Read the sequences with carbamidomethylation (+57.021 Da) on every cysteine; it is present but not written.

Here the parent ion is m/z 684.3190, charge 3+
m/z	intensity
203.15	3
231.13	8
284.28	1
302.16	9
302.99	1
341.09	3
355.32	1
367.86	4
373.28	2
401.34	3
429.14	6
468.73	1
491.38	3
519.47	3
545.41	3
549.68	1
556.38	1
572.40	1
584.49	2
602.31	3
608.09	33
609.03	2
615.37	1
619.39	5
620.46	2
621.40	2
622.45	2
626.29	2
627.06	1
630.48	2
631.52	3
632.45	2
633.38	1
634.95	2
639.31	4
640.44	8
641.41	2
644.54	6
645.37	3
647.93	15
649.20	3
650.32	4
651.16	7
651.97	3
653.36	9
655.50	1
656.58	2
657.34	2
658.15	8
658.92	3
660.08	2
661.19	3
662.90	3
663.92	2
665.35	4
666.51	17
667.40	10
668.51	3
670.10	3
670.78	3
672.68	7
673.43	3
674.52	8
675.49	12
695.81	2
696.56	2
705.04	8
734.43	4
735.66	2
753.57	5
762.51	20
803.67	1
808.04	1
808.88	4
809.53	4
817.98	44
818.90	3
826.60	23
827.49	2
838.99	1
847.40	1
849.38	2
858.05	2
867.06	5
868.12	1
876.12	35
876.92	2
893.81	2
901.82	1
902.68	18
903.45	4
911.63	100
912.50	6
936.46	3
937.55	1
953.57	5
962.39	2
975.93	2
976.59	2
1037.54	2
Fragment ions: y4 = 491.38, y5 +K = 619.39, y6 +D = 734.43, y7 +D = 849.38, y8 +S = 936.46, y9++ +T = 519.47, y11++ +NK = 640.44, y12++ +E = 705.04, y16+++ = 608.09, b2 +TE = 231.13, b3 +A = 302.16, b4 +V = 401.34, y5 iso1 = 620.46, y8 iso1 = 937.55
Candidate: TEAVQNENKTSDDKSQEK
Reliability: 99%
Other contenders: none in contention
PTMs: none
Calculated monoisotopic mass: 2049.9451 Da
Precursor mass error: -4.8 ppm
Share of listed intensity explained: 15%
Backbone bonds with an ion: 11 of 17
Precursor neutral mass: 2049.935 Da
Residues the ladder does not order: T1-E2, Q5-N6, N8-K9, S15-K18

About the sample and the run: The biological source of the sample is Magallana gigas. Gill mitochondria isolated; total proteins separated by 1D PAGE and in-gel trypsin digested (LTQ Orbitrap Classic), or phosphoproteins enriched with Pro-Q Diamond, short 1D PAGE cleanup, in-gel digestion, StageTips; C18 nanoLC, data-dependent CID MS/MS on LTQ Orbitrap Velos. Recorded for this sample: material: gill mitochondria; extract: phosphoprotein-enriched mitochondrial proteins. The digest was prepared with trypsin. Fragments were measured at unit resolution, so match them within 0.5 m/z.